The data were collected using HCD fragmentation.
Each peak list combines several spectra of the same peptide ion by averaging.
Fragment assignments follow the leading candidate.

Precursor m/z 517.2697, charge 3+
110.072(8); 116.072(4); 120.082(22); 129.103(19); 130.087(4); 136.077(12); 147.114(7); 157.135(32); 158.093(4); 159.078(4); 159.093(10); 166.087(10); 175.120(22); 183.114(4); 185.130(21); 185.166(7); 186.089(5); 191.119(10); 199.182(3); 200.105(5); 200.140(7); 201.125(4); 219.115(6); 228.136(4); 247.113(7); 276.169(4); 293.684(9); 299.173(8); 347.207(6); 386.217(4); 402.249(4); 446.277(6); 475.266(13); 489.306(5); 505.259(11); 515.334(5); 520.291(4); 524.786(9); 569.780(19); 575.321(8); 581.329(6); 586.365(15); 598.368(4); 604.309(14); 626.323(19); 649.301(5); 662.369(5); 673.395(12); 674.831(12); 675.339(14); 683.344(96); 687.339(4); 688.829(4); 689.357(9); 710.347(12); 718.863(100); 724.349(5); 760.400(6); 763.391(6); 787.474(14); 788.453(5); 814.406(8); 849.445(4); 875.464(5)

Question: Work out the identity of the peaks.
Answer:
157.135  a2
158.093  y1-NH3
175.120  y1
185.130  b2
186.089  AN internal
200.105  AQ internal
200.140  NL-CO internal
228.136  NL internal
276.169  y2
299.173  b3
386.217  y3-H2O
475.266  y4
569.780  y10++
604.309  y5
626.323  y11++
674.831  y12-NH3++
675.339  y12-NH3++ isotope
683.344  y12++
710.347  y13-NH3++
718.863  y13++
875.464  b8

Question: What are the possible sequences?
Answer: IANLEAQLAEAQTR with a sodium ion in place of a proton (+21.982 Da) (unlocalised)
Match confidence: almost certain
Other contenders: n/a

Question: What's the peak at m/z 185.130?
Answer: Peak at m/z 185.130, assigned b2: the first 2 residues (IA), charge 1+.